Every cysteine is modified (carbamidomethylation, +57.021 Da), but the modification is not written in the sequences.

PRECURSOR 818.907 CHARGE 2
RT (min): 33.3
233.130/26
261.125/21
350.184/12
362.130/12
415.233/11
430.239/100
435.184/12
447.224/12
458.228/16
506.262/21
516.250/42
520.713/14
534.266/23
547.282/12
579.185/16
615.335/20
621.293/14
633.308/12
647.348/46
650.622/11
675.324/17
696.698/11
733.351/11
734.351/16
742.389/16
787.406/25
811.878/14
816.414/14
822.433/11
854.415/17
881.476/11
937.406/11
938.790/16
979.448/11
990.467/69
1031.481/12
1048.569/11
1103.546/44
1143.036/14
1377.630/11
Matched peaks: 430.239 y4, 675.324 y6, 990.467 y9, 1103.546 y10, 261.125 b2, 435.184 b4, 534.266 b5, 647.348 b6, 516.250 b5-H2O, 233.130 a2, 506.262 a5
Sequence: M(ox)ISSVLSDINMPSAR [0.90]
Chemical formula: C67H117N19O24S2; Calculated mass: 1635.7960 Da; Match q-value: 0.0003

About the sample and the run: Sample organism: Nicotiana benthamiana. Sample details: material: leaf; treatment: TurboID-EYFP-p14 (bait); extract: streptavidin enrichment of biotinylated proteins; dose: 200 µM biotin; time: 40 h post-infiltration plus 6 h biotin; method: timsTOF Pro 2, DDA. The protein sample was treated with trypsin for digestion.